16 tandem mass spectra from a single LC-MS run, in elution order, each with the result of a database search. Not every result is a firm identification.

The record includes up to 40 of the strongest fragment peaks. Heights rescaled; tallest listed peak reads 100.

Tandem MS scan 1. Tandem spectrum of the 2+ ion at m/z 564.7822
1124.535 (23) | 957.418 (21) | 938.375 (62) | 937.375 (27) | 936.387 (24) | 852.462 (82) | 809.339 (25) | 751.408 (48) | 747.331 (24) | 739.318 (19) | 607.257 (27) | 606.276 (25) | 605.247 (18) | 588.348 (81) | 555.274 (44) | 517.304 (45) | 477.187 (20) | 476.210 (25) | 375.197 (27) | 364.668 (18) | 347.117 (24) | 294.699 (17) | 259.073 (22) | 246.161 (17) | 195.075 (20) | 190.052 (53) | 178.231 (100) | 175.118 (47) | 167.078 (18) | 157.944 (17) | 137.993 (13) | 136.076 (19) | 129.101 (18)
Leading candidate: QM[Oxidation]TYATQLR at M+1, very strong, 99%
Assigned peaks:
- y1, 175.118
- y4, 517.304
- y5, 588.348
- y6, 751.408
- y7, 852.462
- b2-NH3, 259.073
- b4-CH4SO, 476.210
- precursor-H2O^2, 555.274
- imm. Y, 136.076

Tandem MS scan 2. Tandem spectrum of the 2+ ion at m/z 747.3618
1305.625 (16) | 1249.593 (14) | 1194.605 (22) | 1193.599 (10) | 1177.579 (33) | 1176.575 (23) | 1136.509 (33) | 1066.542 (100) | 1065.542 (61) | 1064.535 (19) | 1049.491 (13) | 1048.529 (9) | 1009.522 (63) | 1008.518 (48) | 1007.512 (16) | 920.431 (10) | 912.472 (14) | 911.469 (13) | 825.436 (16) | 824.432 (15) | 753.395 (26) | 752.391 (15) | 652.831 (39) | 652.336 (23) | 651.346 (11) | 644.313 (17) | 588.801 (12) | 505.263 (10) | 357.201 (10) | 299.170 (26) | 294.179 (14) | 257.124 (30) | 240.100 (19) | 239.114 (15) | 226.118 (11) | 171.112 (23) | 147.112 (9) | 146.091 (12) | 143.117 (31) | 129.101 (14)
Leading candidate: DKLSEEDASTLER at M+1, strong, 85%
Assigned peaks:
- y8, 920.431
- y9, 1049.491
- y10, 1136.509
- y11, 1249.593
- b2-H2O, 226.118

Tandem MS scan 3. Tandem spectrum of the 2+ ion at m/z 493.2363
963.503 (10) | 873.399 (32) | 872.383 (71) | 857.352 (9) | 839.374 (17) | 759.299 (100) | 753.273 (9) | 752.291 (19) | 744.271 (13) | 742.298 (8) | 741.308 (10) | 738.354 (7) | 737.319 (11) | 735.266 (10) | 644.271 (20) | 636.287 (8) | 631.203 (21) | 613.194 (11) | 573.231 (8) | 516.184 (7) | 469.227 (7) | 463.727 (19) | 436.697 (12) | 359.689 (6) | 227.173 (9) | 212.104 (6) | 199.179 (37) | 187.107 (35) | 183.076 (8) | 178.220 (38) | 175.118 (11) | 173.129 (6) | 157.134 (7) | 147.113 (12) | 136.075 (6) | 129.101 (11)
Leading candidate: ILDASMADK, carrying a sodium ion in place of a proton (+21.982 Da) at an undetermined site, strong, 90%
Assigned peaks:
- y1, 147.113
- y5, 573.231
- y6, 644.271
- y7, 759.299
- y8, 872.383
- y8^2, 436.697
- b2, 227.173
- b8, 839.374
- y1-H2O, 129.101
- a2, 199.179

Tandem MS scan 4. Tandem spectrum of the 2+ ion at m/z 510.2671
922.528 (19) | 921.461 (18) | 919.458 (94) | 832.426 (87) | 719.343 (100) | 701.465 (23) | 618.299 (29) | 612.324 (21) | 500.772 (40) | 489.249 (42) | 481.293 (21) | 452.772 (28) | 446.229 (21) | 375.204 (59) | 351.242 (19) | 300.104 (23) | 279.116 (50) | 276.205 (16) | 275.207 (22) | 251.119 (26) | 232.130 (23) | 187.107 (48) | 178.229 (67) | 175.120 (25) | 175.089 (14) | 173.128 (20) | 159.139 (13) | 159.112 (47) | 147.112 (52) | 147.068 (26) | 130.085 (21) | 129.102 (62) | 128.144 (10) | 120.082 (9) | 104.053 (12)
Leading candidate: VSLTENPMK at M+1, very strong, 99%
Assigned peaks:
- y1, 147.112
- y3, 375.204
- y4, 489.249
- y5, 618.299
- y6, 719.343
- y7, 832.426
- y8, 919.458
- b2, 187.107
- y1-H2O, 129.102
- y1-NH3, 130.085
- a2, 159.112
- imm. M, 104.053

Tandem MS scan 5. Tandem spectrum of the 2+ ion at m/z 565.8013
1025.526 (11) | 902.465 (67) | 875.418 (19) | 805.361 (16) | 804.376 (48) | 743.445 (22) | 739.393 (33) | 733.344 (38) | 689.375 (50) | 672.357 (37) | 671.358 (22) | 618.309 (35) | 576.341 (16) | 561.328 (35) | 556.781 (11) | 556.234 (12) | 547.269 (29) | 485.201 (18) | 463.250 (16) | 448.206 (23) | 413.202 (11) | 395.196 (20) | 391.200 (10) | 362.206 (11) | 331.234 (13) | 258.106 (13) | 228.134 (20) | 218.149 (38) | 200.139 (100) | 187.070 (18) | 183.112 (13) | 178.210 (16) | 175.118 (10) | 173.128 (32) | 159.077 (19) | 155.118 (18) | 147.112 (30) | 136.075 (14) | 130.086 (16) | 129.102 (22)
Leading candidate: NIYYITGASK at M+1, very strong, 99%
Assigned peaks:
- y1, 147.112
- y4, 362.206
- y5, 463.250
- y6, 576.341
- y7, 739.393
- y8, 902.465
- b2, 228.134
- b3, 391.200
- y1-H2O, 129.102
- y1-NH3, 130.086
- a2, 200.139
- precursor-NH3^2, 556.781
- imm. Y, 136.075

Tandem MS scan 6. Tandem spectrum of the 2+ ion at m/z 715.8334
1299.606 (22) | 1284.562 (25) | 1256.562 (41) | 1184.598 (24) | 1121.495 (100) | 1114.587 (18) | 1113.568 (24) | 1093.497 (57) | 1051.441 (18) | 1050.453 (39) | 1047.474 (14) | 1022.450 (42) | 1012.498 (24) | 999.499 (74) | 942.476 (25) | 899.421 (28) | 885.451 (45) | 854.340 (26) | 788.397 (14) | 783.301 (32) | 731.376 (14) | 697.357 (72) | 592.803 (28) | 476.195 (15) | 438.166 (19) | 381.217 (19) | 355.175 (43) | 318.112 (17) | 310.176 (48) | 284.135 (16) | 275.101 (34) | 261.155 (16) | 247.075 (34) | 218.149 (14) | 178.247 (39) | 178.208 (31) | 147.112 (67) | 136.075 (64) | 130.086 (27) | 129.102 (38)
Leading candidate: MDATLNDAPVAYK plus a sodium ion in place of a proton (+21.982 Da), site not determined, strong, 90%
Assigned peaks:
- y1, 147.112
- y2, 310.176
- y3, 381.217
- y8, 899.421
- y9, 1012.498
- y10, 1113.568
- y11, 1184.598
- y11^2, 592.803
- y12, 1299.606
- b2, 247.075
- b3, 318.112
- b7, 783.301
- b8, 854.340
- b10, 1050.453
- b11, 1121.495
- b12, 1284.562
- y1-H2O, 129.102
- y1-NH3, 130.086
- a11, 1093.497
- a12, 1256.562
- imm. Y, 136.075

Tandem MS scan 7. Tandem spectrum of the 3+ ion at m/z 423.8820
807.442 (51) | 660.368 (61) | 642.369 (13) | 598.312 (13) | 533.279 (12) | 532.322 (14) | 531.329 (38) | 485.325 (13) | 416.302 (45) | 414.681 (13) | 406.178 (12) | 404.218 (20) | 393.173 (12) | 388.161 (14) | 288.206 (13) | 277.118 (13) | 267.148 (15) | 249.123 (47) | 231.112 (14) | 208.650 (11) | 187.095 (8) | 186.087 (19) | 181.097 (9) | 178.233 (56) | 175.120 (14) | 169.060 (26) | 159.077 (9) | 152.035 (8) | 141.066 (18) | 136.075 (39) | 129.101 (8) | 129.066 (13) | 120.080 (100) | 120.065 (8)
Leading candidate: GQEFFEDLRK at M+1, very strong, 99%
Assigned peaks:
- y3, 416.302
- y3^2, 208.650
- y4, 531.329
- y5, 660.368
- y6, 807.442
- y6^2, 404.218
- b2, 186.087
- y1-H2O, 129.101
- y5-H2O, 642.369
- y8-H2O^2, 533.279
- b2-NH3, 169.060
- int. EF-CO, 249.123
- int. EF, 277.118
- imm. F, 120.080

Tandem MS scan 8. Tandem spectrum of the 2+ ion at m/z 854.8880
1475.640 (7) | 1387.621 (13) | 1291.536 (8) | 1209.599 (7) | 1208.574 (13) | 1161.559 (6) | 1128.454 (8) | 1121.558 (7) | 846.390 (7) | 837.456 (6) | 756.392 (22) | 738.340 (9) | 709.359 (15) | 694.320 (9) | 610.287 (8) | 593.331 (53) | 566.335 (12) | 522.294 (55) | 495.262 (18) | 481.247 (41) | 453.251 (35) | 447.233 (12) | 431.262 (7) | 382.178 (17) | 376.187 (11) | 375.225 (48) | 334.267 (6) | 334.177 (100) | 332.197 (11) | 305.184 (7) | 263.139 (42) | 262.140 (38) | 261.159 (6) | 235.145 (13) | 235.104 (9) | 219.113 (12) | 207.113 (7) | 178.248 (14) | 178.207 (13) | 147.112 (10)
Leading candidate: YASPESVEENYIASK and a sodium ion in place of a proton (+21.982 Da), position not fixed by the fragments, weak, 40%
Assigned peaks:
- y1, 147.112
- y3, 305.184
- y7, 846.390
- y10, 1161.559
- y12, 1387.621
- y12^2, 694.320
- b2, 235.104
- b10, 1128.454
- b13, 1475.640
- a2, 207.113

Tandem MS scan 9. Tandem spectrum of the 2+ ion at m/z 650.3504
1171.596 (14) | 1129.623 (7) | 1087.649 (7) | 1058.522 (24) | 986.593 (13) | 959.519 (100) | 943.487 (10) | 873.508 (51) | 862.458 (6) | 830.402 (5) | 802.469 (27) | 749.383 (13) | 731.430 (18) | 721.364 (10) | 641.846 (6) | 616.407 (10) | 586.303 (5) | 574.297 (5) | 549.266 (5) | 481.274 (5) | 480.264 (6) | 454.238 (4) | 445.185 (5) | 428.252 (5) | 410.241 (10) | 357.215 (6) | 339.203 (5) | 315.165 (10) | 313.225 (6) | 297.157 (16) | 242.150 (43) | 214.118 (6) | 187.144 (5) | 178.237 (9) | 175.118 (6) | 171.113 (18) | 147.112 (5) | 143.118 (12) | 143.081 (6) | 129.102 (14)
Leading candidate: KLDIIANDTFK with a sodium ion in place of a proton (+21.982 Da); the site is not settled, weak, 40%
Assigned peaks:
- y1, 147.112
- y7, 830.402
- y8, 943.487
- y9, 1058.522
- y10, 1171.596
- y10^2, 586.303
- b3, 357.215
- y1-H2O, 129.102
- b3-H2O, 339.203
- precursor-NH3^2, 641.846

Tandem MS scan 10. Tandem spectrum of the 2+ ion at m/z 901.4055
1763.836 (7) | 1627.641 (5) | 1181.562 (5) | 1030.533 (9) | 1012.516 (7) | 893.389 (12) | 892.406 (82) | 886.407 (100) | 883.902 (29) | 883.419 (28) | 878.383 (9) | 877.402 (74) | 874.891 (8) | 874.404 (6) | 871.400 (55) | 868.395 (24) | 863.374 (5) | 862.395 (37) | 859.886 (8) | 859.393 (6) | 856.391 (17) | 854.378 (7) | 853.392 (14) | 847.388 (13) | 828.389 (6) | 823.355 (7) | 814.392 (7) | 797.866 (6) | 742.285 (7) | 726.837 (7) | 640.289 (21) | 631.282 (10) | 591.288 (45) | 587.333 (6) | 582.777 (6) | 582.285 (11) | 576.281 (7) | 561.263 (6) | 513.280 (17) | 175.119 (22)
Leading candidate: unidentified

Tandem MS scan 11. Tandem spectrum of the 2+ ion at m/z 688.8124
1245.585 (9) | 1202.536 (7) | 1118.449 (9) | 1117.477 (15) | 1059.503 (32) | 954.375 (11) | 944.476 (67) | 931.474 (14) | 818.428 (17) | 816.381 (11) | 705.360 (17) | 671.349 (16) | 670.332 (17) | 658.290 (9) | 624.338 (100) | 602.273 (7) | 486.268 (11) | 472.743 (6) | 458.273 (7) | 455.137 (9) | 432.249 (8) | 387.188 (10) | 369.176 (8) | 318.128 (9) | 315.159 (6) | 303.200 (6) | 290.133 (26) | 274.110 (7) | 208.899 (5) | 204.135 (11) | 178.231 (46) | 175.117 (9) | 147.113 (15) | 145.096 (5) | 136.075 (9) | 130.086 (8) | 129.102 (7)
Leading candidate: MWDPATTEYIK and a sodium ion in place of a proton (+21.982 Da), position not fixed by the fragments, strong, 90%
Assigned peaks:
- y1, 147.113
- y8, 944.476
- y8^2, 472.743
- y9, 1059.503
- y10, 1245.585
- b2, 318.128
- b8, 954.375
- y1-H2O, 129.102
- y1-NH3, 130.086
- a2, 290.133
- imm. Y, 136.075

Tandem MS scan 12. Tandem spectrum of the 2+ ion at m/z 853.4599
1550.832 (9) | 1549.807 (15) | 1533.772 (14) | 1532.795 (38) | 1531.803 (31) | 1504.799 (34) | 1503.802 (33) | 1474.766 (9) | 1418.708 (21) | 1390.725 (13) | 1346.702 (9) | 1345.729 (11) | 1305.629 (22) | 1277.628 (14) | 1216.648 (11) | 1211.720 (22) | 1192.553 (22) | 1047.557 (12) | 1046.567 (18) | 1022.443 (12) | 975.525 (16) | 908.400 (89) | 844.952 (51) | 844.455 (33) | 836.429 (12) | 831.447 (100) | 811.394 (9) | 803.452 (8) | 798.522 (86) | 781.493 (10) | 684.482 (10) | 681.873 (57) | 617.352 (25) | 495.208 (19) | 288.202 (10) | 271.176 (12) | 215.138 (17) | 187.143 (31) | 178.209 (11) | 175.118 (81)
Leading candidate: TLEEGLAGDNIGILLR with a sodium ion in place of a proton (+21.982 Da) (unlocalised), strong, 90%
Assigned peaks:
- y1, 175.118
- y2, 288.202
- y6, 684.482
- y7, 798.522
- y12, 1211.720
- y13^2, 681.873
- b2, 215.138
- b4, 495.208
- b9, 908.400
- b10, 1022.443
- b12, 1192.553
- b13, 1305.629
- b14, 1418.708
- b15, 1531.803
- y2-NH3, 271.176
- y7-NH3, 781.493
- y13-NH3, 1345.729
- y14-NH3, 1474.766
- a2, 187.143
- a14, 1390.725
- a15, 1503.802
- precursor-H2O^2, 844.455
- precursor-NH3^2, 844.952
- a15+i, 1504.799
- b15+i, 1532.795

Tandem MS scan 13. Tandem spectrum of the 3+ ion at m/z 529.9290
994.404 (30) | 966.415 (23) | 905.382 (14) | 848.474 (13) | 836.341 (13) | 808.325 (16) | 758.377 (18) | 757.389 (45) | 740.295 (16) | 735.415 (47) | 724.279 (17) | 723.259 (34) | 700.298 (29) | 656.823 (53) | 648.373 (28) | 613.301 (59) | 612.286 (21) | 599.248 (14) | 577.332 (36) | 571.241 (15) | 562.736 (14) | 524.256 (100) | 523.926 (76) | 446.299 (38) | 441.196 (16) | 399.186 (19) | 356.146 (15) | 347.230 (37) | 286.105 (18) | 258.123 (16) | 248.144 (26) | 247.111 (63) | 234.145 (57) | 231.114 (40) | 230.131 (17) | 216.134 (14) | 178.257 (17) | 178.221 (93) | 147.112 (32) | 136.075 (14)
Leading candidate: QFSPEEISAMVLSK with a sodium ion in place of a proton (+21.982 Da); the site is not settled, strong, 90%
Assigned peaks:
- y1, 147.112
- y2, 234.145
- y3, 347.230
- y4, 446.299
- y5, 577.332
- y6, 648.373
- y7, 735.415
- y11^2, 613.301
- y12^2, 656.823
- b6, 740.295
- y2-H2O, 216.134
- b2-H2O, 258.123
- b6-NH3, 723.259
- b7-NH3, 836.341
- b9-NH3, 994.404
- a2, 248.144
- precursor-H2O^3, 523.926
- precursor-NH3^3, 524.256
- int. MV, 231.114

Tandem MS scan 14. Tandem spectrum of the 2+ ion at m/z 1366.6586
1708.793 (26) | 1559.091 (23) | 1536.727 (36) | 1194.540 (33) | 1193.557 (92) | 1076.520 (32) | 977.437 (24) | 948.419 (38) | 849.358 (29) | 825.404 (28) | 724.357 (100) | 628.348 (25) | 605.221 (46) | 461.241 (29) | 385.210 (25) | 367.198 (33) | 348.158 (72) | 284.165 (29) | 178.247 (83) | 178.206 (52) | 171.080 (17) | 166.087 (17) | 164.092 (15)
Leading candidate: AEFIKPYNDDPFVGNLSTPVSTSSF, strong, 90%
Assigned peaks:
- y1, 166.087
- y7, 724.357
- y8, 825.404
- b3, 348.158
- b4, 461.241
- b10, 1193.557
- b13, 1536.727
- int. STPV, 385.210
- int. PYNDD, 605.221
- int. PFVGNL, 628.348

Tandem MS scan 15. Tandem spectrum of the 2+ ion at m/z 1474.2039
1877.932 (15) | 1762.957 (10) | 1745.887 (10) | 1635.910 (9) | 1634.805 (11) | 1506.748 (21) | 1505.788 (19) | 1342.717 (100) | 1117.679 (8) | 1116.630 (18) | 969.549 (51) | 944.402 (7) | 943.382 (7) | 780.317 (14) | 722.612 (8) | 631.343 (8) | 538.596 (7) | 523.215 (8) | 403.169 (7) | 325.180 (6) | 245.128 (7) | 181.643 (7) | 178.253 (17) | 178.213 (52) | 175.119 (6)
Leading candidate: YQGALEPFYDEQYPEFPQLQQTVR at M+1, strong, 90%
Assigned peaks:
- y1, 175.119
- y5, 631.343
- y8, 969.549
- y9, 1116.630
- y11, 1342.717
- y12, 1505.788
- y15, 1877.932
- b4-NH3, 403.169
- int. PF, 245.128

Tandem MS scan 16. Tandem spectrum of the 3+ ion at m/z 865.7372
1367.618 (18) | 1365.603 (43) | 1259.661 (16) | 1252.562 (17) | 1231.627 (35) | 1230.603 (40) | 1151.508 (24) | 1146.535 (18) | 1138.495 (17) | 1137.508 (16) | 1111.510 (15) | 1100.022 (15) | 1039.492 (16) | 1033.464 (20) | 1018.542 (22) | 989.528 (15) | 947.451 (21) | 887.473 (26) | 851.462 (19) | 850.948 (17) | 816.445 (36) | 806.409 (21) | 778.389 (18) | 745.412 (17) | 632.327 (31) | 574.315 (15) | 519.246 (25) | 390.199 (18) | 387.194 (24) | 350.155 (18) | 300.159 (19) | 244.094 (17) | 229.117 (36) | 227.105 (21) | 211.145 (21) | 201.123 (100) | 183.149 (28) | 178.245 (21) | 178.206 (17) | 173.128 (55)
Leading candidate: DIASMNAPLSEVDPDMAAIIENEK with a sodium ion in place of a proton (+21.982 Da) (unlocalised), strong, 90%
Assigned peaks:
- y3, 390.199
- y4, 519.246
- y5, 632.327
- y6, 745.412
- y7, 816.445
- y8, 887.473
- y9, 1018.542
- y11, 1230.603
- y12, 1367.618
- y19^2, 1039.492
- b2, 229.117
- b3, 300.159
- b4, 387.194
- b13, 1365.603
- b11-H2O, 1111.510
- a2, 201.123
- int. PL-CO, 183.149
- int. PL, 211.145
- int. EN, 244.094

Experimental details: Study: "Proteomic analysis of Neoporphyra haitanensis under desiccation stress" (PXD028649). Organism of origin: Pyropia haitanensis. Sample details: material: thalli; treatment: desiccation to 5% relative water content. Proteolysis was carried out with trypsin. Spectra were acquired by HCD fragmentation; the instrument was Orbitrap Fusion Lumos.